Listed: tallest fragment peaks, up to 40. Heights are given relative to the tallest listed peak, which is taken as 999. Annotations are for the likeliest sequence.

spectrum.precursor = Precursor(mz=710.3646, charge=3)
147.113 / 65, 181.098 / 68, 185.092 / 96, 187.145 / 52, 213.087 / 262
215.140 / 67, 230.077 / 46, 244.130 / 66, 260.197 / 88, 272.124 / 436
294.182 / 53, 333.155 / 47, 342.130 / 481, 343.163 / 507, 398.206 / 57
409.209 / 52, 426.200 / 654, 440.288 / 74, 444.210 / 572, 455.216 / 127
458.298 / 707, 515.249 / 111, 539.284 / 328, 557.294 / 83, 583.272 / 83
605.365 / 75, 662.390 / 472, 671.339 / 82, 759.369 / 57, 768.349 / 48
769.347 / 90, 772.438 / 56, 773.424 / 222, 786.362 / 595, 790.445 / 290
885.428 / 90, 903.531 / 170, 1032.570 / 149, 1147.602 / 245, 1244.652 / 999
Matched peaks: 147.113 (y1) | 185.092 (int PD-CO) | 187.145 (int TL-CO) | 213.087 (int PD) | 215.140 (int TL) | 230.077 (int ND) | 244.130 (a2) | 260.197 (y2) | 272.124 (b2) | 294.182 (y5-H2O^2+) | 333.155 (int QGF) | 342.130 (int PDE) | 343.163 (b3) | 426.200 (b4-H2O) | 440.288 (y4-H2O) | 444.210 (b4) | 455.216 (int PDEI) | 458.298 (y4) | 539.284 (b5-H2O) | 557.294 (b5) | 583.272 (int PDEIQ) | 605.365 (y5) | 662.390 (y6) | 671.339 (b6) | 768.349 (b7-H2O) | 769.347 (b7-NH3) | 772.438 (y7-H2O) | 773.424 (y7-NH3) | 786.362 (b7) | 790.445 (y7) | 885.428 (b8) | 903.531 (y8) | 1032.570 (y9) | 1147.602 (y10) | 1244.652 (y11)
Candidate: (cam)-VDATLNDVPDEIQGFPTIK, 75%
Measured neutral mass: 2128.072 Da

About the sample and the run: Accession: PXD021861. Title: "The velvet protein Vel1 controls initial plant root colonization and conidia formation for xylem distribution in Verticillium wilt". Biological source: Verticillium dahliae JR2. Experimental condition: strain: JR2; material: mycelium; medium: potato dextrose medium; time: 72 h growth; extract: GFP-Trap affinity pull-down. Peptides were generated by digestion with trypsin. Source instrument: Q Exactive HF. Peaks come from MaxQuant's processed lists, in which most multiply charged fragments are given as 1+.